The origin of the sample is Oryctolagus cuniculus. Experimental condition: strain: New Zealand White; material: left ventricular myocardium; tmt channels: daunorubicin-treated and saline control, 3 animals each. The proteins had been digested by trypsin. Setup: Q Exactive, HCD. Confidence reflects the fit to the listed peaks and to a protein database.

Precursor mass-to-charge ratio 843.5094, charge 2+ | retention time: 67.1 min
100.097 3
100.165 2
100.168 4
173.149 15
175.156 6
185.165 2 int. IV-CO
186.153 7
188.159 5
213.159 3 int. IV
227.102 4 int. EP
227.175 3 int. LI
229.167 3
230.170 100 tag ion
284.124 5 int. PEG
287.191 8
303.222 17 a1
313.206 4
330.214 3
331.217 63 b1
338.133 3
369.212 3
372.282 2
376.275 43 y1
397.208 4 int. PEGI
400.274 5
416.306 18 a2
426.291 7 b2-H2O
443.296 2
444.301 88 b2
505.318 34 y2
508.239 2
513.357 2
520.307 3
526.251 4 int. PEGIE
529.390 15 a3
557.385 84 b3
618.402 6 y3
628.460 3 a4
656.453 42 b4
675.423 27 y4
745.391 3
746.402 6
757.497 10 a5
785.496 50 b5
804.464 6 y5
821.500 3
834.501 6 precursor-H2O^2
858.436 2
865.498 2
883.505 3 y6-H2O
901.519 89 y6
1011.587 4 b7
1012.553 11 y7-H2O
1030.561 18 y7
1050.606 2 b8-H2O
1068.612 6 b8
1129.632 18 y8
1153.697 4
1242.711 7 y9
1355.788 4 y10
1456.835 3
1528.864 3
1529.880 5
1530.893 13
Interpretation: [TMT6plex]-TLIVEPEGIEK[TMT6plex]
Chance of being right: 0.99
Matched intensity: 86% | Bond coverage: 10 of 10 | Measured neutral mass: 1685.004 Da